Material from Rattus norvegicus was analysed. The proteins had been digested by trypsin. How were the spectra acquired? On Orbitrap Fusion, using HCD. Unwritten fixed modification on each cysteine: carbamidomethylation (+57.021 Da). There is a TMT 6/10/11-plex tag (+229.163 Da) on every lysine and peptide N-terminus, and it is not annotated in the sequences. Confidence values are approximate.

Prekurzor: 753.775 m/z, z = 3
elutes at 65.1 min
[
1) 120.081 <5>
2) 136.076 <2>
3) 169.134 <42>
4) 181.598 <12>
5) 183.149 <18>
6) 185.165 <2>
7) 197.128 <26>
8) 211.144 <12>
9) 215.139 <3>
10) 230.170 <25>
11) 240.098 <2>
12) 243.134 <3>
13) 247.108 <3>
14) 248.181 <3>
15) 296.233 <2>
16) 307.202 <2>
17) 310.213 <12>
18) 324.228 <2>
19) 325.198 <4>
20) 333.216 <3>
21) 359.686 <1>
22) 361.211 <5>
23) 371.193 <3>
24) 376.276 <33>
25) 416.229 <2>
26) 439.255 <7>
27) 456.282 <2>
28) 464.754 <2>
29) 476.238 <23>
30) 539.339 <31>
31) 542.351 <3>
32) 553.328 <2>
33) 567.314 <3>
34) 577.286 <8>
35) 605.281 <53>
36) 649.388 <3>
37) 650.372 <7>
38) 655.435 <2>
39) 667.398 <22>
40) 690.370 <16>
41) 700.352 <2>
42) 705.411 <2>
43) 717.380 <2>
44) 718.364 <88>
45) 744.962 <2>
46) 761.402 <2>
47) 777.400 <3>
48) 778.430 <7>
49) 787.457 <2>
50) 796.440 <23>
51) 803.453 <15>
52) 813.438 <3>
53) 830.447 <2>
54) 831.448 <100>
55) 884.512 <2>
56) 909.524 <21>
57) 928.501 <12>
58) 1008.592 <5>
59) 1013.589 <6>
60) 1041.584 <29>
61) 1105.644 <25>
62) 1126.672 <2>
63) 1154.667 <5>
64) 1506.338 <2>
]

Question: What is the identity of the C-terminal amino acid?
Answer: K = lysine.

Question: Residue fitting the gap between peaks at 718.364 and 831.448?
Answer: Gap 113.084: leucine or isoleucine (L/I), residue mass 113.084.

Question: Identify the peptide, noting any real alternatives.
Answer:
1) MDELLPLIPVLEQYK (0.99)

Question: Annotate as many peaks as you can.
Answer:
m/z 831.448: b_5
m/z 718.364: b_4
m/z 605.281: b_3
m/z 169.134: internal-PV-CO
m/z 376.276: y_1
m/z 539.339: y_2
m/z 1041.584: b_7
m/z 197.128: internal-PV
m/z 230.170: intact tag
m/z 1105.644: y_7
m/z 796.440: y_4
m/z 476.238: b_2
m/z 667.398: y_3
m/z 909.524: y_5
m/z 183.149: internal-LP-CO
m/z 690.370: a_4
m/z 803.453: a_5
m/z 211.144: internal-LP
m/z 928.501: b_6
m/z 310.213: internal-IPV
m/z 577.286: a_3
m/z 650.372: y_3-NH3
m/z 778.430: y_4-H2O
m/z 439.255: internal-PVLE
m/z 1013.589: a_7
m/z 1154.667: b_8
m/z 1008.592: y_6
m/z 361.211: b_1
m/z 243.134: internal-EL
m/z 567.314: internal-PVLEQ
m/z 333.216: a_1
m/z 813.438: b_5-H2O
m/z 371.193: internal-LEQ
m/z 215.139: internal-EL-CO
m/z 649.388: y_3-H2O
m/z 136.076: Y immonium
m/z 1126.672: a_8
m/z 324.228: internal-LLP
m/z 553.328: y_7(2+)
m/z 700.352: b_4-H2O

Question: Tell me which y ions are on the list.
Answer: y1, y2, y3, y4, y5, y6 and y7.